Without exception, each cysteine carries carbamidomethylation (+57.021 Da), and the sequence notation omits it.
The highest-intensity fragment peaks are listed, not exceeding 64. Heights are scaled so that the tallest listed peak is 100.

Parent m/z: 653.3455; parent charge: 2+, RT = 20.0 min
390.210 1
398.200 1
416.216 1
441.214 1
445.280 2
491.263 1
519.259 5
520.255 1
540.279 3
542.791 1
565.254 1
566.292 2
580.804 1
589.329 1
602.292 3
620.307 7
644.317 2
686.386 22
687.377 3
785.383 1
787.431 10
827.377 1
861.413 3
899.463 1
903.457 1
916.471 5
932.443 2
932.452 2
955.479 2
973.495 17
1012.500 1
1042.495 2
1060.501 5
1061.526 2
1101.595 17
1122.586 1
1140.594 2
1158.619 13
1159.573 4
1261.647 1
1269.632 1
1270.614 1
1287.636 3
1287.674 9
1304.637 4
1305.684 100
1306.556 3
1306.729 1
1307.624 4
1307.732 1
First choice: FGKGETPSGAQVK 99%
Elemental formula: C57H92N16O19
Monoisotopic mass: 1304.6725 Da
Measured neutral mass: 1304.676 Da
Peak identities:
- parent, 1305.684
- y7, 686.386
- y11, 1101.595
- y10, 973.495
- y12, 1158.619
- y8, 787.431
- b6, 620.307
- y9, 916.471
- b11, 1060.501
- b5, 519.259
- b12, 1159.573
- PSGAQV internal, 540.279
- b9, 861.413
- b6-H2O, 602.292
- y10-H2O, 955.479
- y4, 445.280
- y12-H2O, 1140.594
- b11-H2O, 1042.495
- b10, 932.443
- y11-NH3²⁺, 542.791
- a5, 491.263
- b4, 390.210
- y6, 589.329
- KGET internal, 416.216
- y9-NH3, 899.463

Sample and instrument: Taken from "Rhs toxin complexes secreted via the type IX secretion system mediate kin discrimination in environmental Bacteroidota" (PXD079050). Derived from Chryseobacterium nematophagum. The sample: material: culture supernatant (secreted proteins); time: overnight culture; extract: TCA precipitation. Proteins were cut into peptides with trypsin. Run on timsTOF HT.